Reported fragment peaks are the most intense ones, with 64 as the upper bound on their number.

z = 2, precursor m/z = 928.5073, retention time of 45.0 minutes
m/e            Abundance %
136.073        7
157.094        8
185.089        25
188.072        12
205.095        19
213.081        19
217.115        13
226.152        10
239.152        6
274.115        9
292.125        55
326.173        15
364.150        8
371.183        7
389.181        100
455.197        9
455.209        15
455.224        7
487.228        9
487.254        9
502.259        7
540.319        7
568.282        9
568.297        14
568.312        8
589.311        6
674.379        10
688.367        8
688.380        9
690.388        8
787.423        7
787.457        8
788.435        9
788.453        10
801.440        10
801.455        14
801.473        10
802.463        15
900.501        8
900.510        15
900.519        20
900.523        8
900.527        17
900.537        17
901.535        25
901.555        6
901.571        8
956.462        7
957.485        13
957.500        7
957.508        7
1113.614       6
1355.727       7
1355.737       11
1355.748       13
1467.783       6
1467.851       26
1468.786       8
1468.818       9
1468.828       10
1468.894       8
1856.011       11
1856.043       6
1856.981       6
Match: LPKSEFVVPDLELPSW
Conf.: 0.90
Mods: none
Chemical formula: C89H134N18O25
Theoretical neutral mass: 1854.9768 Da
Mass error: +12.5 ppm
Explained intensity: 37%
Source protein: Ganglioside GM2 activator (GM2A, P17900)
Position in protein: 147-162
Order not shown by the fragments: L1-V7, P9-E12
Peak identities:
mz,ion
205.095,y1
274.115,y2-H2O
292.125,y2
326.173,int PDL
364.150,int SEF
389.181,y3
455.209,int PDLE
502.259,y4
568.297,int PDLEL
688.367,int PKSEFV
801.455,b7
900.519,b8
956.462,y8
1467.783,b13
1468.786,b13 iso1

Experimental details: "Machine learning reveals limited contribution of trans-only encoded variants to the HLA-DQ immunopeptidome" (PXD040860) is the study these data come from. Source species: Homo sapiens. The sample: run type: fraction series; strain: IHW09023; material: HLA-homozygous B lymphoblastoid cells; medium: RPMI with 15% fetal bovine serum and sodium pyruvate; extract: HLA-DQ-bound peptides (SPVL3 antibody affinity eluate); fraction: RP-HPLC fraction 27. Note that the peptides were measured with no protease digestion. Instrument for these spectra: TripleTOF 5600.